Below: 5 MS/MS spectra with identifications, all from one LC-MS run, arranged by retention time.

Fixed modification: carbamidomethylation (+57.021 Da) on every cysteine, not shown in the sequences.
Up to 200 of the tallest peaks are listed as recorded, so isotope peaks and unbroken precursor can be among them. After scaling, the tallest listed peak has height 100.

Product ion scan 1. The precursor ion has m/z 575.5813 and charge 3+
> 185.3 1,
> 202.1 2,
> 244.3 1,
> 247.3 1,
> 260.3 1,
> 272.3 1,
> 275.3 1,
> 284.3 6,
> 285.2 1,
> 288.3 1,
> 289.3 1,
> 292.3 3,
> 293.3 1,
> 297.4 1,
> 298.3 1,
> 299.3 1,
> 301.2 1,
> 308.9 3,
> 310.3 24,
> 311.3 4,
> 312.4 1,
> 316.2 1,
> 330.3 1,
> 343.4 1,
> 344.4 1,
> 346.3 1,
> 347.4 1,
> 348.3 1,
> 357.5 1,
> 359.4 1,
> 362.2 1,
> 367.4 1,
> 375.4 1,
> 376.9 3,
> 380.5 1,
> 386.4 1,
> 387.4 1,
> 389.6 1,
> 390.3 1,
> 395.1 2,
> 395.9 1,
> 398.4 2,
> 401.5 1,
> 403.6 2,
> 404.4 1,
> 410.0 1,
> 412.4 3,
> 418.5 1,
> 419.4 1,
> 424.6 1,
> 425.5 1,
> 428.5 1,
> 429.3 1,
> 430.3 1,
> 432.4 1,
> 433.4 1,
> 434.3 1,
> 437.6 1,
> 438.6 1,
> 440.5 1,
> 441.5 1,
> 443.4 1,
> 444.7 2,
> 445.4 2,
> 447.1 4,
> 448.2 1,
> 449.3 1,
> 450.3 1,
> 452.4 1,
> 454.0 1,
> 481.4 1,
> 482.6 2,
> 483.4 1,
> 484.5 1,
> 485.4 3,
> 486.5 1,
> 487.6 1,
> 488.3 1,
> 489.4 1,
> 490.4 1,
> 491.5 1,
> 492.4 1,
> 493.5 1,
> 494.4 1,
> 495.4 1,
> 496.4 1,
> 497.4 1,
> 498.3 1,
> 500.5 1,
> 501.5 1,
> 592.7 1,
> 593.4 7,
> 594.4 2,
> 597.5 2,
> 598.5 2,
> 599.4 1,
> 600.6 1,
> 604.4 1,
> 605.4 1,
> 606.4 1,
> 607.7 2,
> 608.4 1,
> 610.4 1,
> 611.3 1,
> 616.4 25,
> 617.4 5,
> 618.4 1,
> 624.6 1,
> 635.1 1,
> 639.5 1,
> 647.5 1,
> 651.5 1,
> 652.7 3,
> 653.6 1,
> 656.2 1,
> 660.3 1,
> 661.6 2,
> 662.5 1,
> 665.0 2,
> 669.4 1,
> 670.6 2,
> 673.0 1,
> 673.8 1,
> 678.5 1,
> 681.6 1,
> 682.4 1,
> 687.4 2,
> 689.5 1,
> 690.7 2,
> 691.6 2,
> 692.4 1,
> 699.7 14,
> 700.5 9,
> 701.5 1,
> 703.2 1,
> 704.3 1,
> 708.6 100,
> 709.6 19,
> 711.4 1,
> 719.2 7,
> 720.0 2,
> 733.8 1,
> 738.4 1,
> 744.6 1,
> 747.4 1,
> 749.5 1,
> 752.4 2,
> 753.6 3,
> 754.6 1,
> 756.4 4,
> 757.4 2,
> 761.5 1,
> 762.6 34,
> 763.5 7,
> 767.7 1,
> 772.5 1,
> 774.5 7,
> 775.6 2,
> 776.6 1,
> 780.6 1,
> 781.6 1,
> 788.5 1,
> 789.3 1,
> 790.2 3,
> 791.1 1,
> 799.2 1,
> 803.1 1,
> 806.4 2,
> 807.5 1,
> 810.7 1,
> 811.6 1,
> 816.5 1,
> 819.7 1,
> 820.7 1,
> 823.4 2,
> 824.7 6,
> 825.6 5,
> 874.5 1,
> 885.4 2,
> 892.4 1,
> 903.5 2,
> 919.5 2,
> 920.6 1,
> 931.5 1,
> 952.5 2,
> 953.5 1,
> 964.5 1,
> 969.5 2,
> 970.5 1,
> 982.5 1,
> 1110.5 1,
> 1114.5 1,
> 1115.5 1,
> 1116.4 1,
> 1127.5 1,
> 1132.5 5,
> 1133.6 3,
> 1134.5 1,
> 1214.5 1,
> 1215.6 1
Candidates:
1. SNSDQHHYYPADYK (0.99)
Identified fragments:
y2-H2O	292.3
y2	310.3
b8++	485.4
y5	593.4
y5 13C	594.4
y9++	597.5
y10++	661.6
b12-H2O++ or b12-NH3++	699.7
b12++	708.6
y11++	719.2
y6	756.4
y6 13C	757.4
y12++	762.6
b13++	790.2
b9	1132.5
b9 13C	1133.6

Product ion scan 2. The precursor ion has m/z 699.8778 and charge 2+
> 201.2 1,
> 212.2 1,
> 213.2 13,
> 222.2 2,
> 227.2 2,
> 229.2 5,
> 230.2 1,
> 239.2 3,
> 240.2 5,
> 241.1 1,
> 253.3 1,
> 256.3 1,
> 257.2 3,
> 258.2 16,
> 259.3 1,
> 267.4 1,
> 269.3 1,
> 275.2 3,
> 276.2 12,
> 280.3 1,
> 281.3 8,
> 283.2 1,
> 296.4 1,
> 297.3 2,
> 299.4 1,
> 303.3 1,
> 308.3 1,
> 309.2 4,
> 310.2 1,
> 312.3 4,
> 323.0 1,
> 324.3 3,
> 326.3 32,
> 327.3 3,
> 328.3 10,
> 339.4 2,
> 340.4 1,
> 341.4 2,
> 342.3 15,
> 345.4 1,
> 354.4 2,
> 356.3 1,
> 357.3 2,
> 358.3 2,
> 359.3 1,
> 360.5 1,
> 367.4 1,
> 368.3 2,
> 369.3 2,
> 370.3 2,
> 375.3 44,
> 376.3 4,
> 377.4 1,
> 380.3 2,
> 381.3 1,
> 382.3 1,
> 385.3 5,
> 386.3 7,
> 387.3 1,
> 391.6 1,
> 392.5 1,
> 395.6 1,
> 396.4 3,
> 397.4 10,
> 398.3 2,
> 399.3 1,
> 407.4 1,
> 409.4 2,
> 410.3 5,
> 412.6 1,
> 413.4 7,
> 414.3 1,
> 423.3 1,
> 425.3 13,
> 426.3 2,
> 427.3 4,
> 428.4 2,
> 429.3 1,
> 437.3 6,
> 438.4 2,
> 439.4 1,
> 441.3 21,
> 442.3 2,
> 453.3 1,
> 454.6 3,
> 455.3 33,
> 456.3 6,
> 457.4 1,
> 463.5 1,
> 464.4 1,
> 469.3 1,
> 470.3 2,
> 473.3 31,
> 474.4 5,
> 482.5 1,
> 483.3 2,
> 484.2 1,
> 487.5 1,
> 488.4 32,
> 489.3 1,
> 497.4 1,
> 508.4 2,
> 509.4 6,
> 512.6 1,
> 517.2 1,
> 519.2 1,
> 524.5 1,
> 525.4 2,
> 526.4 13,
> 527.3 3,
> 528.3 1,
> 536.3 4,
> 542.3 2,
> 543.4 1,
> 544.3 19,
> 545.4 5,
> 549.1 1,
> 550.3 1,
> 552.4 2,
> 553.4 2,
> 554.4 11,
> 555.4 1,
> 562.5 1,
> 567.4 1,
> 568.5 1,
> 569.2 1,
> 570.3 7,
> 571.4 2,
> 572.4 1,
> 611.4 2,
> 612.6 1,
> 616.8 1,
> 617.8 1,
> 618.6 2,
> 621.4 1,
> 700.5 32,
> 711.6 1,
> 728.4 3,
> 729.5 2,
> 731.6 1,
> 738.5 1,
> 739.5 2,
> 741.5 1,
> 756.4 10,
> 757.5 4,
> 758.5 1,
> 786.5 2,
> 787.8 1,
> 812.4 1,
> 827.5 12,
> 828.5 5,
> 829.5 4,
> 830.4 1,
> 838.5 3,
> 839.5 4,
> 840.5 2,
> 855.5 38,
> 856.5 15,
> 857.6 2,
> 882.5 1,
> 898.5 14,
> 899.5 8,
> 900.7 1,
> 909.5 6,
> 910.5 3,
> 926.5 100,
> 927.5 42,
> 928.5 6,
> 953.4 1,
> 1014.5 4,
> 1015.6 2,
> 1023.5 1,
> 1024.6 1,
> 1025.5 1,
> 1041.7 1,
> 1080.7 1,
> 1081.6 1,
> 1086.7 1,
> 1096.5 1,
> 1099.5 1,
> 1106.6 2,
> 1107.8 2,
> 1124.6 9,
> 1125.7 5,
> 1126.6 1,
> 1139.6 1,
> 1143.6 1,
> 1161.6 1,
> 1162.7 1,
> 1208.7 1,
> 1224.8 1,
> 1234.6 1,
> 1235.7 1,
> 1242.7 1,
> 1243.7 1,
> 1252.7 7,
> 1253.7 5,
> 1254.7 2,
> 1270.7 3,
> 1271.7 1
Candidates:
1. RVEGQWVAPTQK (0.99)
Identified fragments:
b2-NH3	239.2
y2-H2O	257.2
y2-NH3	258.2
y2	275.2
y3-H2O	358.3
b3-NH3	368.3
b3	385.3
b4-NH3	425.3
b4-NH3 13C	426.3
y4-H2O	455.3
y4	473.3
y4 13C	474.4
y5-H2O	526.4
y5	544.3
y5 13C	545.4
b5-NH3	553.4
b5	570.3
b5 13C	571.4
a6	728.4
b6	756.4
b6 13C	757.5
a7	827.5
b7-NH3	838.5
b7	855.5
b7 13C	856.5
a8	898.5
b8-NH3	909.5
b8-NH3 13C	910.5
b8	926.5
b8 13C	927.5
y9	1014.5
y9 13C	1015.6
b10-H2O	1106.6
b10-H2O 13C	1107.8
b10	1124.6
b11	1252.7
b11 13C	1253.7

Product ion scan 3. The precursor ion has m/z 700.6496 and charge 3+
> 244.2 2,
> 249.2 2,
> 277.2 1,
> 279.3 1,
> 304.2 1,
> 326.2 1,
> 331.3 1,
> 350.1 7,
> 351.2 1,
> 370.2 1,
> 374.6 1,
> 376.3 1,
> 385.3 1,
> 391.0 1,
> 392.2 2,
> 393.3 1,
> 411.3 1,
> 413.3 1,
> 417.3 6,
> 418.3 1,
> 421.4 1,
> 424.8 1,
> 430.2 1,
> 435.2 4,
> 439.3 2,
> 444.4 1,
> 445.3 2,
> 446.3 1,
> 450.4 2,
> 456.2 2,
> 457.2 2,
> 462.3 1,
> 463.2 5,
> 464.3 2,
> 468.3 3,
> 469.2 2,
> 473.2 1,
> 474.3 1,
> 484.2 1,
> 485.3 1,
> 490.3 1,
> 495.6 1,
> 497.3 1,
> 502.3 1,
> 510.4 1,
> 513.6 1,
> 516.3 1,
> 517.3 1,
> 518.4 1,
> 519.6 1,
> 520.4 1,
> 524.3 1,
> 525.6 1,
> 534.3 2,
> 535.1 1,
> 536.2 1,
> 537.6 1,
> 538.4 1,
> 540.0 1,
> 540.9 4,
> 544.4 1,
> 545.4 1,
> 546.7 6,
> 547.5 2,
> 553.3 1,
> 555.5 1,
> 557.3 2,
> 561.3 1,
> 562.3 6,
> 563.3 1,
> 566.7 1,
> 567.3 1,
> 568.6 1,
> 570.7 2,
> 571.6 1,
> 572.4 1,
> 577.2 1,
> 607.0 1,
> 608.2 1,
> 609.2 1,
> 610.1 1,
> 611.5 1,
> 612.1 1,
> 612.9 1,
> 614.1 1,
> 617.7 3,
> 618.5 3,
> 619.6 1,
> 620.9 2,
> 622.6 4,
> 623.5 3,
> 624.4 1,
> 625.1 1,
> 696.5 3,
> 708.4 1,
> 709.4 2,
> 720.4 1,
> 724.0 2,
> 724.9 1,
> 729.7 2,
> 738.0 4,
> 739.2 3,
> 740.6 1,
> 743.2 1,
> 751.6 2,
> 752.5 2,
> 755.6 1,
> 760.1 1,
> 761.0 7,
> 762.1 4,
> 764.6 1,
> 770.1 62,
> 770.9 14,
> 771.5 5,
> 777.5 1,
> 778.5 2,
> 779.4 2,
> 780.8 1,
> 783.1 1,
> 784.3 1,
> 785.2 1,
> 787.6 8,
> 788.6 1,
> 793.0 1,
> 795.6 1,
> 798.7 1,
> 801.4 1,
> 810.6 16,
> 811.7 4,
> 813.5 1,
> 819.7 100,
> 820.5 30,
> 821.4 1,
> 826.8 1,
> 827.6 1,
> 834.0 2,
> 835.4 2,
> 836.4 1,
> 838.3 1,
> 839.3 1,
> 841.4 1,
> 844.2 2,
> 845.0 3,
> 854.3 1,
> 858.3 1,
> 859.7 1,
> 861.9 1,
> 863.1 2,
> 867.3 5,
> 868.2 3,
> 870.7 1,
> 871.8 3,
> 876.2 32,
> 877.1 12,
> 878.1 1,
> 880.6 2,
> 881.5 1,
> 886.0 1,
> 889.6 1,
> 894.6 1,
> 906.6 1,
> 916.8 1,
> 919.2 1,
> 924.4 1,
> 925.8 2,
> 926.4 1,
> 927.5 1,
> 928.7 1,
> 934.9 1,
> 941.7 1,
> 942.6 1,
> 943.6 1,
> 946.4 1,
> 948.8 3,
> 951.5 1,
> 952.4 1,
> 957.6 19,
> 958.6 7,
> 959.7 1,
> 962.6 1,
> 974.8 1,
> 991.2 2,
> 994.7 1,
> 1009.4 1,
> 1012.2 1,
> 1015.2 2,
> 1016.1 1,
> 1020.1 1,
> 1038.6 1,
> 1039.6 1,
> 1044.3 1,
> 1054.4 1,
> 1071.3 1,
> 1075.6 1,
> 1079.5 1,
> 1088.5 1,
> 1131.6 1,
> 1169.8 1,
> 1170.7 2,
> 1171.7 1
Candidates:
1. ADYLVM[Oxidation]ESTYGDRDHSPK (0.99)
Identified fragments:
b3	350.1
b3 13C	351.2
b4	463.2
b4 13C	464.3
y4	468.3
b5	562.3
b5 13C	563.3
y12++	696.5
y13++	770.1
y14-H2O++	810.6
y14++	819.7
y15++	876.2
y16++	957.6

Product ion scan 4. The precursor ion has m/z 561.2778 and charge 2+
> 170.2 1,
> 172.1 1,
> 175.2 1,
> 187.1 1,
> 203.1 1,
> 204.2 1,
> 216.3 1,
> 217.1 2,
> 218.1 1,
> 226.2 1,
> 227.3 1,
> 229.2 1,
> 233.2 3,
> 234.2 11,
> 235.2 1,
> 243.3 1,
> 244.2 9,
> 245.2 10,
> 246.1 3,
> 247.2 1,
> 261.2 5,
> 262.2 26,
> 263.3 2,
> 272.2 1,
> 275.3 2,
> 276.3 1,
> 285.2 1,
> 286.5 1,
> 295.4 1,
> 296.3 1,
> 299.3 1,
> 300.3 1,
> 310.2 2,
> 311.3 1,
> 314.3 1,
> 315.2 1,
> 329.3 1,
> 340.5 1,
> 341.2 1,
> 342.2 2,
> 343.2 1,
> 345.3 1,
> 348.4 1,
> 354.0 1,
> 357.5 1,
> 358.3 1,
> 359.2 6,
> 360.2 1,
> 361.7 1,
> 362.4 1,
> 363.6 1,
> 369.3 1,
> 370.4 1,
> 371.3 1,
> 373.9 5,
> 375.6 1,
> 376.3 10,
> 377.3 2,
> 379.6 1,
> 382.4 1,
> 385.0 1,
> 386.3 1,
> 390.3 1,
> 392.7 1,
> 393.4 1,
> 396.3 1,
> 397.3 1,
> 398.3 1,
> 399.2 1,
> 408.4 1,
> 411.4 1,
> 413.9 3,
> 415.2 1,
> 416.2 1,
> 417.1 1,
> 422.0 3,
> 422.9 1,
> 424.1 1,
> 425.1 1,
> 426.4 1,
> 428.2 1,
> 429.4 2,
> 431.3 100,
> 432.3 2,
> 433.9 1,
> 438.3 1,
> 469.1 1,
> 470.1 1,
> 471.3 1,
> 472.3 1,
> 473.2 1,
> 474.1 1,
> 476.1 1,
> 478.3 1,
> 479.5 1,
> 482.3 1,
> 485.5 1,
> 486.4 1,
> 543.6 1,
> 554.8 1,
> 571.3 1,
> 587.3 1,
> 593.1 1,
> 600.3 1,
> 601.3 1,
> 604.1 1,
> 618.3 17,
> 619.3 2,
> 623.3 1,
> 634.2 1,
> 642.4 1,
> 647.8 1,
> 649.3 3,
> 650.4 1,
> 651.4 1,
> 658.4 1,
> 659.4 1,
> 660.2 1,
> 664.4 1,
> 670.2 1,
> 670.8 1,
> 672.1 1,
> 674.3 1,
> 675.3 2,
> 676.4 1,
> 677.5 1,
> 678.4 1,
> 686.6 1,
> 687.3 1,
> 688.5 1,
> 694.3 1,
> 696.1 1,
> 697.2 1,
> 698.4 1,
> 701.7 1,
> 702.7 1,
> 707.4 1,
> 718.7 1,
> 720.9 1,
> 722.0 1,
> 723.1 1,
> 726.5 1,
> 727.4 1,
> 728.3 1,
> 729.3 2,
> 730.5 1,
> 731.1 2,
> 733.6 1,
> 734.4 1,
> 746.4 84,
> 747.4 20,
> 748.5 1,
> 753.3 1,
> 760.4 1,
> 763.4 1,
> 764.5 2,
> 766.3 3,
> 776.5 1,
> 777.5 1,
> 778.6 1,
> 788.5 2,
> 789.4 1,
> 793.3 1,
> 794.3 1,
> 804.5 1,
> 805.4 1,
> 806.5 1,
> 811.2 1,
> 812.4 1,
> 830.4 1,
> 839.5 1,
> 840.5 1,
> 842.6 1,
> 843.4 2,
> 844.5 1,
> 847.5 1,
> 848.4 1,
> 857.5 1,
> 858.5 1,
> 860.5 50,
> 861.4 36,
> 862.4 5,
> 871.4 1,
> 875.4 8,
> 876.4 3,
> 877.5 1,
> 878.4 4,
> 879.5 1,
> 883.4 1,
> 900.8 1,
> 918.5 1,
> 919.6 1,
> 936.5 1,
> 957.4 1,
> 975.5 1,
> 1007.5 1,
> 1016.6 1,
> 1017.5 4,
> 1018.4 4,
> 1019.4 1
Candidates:
1. NFNPMAATAGK (0.99)
Identified fragments:
a2	234.2
b2-H2O	244.2
b2-NH3	245.2
b2	262.2
b3-NH3	359.2
b3-NH3 13C	360.2
y8++	373.9
y4 or b3	376.3
y7	649.3
y7 13C	650.4
y8	746.4
y8 13C	747.4
y9-NH3	843.4
y9-NH3 13C	844.5
y9	860.5

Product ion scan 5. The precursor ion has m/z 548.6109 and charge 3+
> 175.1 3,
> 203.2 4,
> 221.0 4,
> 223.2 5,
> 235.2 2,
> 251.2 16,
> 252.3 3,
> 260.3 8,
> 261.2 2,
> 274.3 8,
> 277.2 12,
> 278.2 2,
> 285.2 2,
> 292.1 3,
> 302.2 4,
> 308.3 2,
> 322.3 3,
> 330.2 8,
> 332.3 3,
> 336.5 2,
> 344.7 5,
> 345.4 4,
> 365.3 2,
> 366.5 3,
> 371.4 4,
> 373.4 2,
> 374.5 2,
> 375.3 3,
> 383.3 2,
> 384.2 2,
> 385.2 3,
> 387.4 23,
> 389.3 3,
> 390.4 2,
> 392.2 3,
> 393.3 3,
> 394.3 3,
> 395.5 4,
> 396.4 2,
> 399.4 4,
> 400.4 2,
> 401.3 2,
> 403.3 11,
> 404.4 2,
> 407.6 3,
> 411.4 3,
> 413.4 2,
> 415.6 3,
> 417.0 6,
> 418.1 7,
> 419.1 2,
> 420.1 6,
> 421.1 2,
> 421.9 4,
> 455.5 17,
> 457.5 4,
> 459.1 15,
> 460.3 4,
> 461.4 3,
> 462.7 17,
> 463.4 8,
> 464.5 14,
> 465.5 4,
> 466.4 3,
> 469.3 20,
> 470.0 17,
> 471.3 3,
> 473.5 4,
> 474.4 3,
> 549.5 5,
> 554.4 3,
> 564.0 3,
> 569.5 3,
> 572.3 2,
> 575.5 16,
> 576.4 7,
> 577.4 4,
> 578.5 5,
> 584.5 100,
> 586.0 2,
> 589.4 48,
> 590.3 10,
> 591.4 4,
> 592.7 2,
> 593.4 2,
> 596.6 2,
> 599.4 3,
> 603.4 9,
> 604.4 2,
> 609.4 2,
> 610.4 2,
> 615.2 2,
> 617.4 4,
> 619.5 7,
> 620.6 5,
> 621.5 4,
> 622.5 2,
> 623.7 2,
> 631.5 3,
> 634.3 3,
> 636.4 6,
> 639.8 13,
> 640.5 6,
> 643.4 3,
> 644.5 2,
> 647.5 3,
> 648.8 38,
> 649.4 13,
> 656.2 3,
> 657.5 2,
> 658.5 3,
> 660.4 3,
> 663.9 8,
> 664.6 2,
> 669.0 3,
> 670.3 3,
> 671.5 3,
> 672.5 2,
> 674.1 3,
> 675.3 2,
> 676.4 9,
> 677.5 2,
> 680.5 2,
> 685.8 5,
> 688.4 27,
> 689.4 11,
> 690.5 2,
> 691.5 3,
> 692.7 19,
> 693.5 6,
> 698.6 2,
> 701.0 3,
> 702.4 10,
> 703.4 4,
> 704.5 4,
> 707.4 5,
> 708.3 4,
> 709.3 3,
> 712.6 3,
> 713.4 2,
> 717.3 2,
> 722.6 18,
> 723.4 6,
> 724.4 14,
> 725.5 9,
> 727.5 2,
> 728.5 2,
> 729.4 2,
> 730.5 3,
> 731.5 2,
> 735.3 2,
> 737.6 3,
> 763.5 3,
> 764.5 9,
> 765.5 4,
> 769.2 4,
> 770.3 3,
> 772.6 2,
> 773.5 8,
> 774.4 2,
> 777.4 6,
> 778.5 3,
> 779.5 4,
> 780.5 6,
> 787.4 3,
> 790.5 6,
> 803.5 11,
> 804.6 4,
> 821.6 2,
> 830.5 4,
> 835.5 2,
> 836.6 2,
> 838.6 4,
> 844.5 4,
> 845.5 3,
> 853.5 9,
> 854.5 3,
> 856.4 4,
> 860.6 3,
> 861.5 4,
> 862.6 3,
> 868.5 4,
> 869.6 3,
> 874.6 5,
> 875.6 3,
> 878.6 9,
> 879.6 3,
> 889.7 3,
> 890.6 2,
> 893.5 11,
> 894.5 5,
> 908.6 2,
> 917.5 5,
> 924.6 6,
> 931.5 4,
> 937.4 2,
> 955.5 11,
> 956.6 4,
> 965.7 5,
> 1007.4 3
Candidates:
1. EAFELHSGPGMVEIK (0.99)
Identified fragments:
b3-H2O	330.2
y7++	387.4
b4-H2O or y9++	459.1
y11-H2O++	575.5
y11++	584.5
y12++	648.8
y6	676.4
y6 13C	677.5
y13++	722.6
y7	773.5
y7 13C	774.4
y8	830.5
b8-H2O	853.5
b8-H2O 13C	854.5
y9	917.5

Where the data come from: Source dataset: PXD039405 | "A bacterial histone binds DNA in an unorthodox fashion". Sample details: organism: Bdellovibrio bacteriovorus; material: cells; extract: sucrose gradient top fraction (soluble cytosolic proteins); method: LTQ Orbitrap Velos, CID, 120 min stepped gradient. The proteins had been digested by trypsin. The fragments were produced by CID. MS2 resolution: low (0.5 m/z tolerance).